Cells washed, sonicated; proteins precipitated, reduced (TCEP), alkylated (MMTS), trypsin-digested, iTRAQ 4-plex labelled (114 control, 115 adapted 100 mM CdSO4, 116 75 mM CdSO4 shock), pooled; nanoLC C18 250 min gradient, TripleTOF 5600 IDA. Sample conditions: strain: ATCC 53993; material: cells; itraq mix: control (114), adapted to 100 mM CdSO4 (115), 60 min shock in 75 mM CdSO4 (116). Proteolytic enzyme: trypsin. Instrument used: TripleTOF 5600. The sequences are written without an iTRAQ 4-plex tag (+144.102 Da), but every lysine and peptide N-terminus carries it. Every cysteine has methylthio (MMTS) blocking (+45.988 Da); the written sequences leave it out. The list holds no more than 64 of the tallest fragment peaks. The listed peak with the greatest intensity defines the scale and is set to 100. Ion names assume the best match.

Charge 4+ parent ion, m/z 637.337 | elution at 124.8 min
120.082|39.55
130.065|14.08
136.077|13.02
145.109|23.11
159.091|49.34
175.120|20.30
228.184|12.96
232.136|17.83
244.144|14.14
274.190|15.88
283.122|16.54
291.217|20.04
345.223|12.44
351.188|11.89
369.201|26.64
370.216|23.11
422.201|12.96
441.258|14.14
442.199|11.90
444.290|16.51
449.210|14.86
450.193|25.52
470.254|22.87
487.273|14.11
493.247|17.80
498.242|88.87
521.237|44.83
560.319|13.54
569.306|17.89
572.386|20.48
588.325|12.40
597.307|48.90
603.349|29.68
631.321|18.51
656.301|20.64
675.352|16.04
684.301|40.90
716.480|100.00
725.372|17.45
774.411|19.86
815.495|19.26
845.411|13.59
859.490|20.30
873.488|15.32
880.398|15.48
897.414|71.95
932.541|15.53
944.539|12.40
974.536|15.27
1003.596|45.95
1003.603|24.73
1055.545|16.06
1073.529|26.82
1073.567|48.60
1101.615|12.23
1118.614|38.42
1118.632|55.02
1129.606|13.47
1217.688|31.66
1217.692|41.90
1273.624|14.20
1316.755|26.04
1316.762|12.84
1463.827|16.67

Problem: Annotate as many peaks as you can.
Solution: 175.120 (y1), 232.136 (y2), 345.223 (y3), 444.290 (y4), 716.480 (y5), 1003.603 (y8), 1118.632 (y9), 1217.692 (y10), 1316.762 (y11), 1463.827 (y12), 369.201 (b2), 498.242 (b3), 597.307 (b4), 725.372 (b5), 897.414 (b7), 449.210 (b7++), 1101.615 (y9-NH3), 351.188 (b2-H2O), 880.398 (b7-NH3), 470.254 (a3), 120.082 (immonium F), 159.091 (immonium W), 145.109 (whole tag)

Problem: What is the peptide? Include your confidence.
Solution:
1) SHEVQGDWFVVDATDKVLGR - firm
Probable second peptide in the scan: VGCAYPGQEVLSIEVR [z=3] - 450.193 (b3), 603.349 (y5), 815.495 (y7), 944.539 (y8)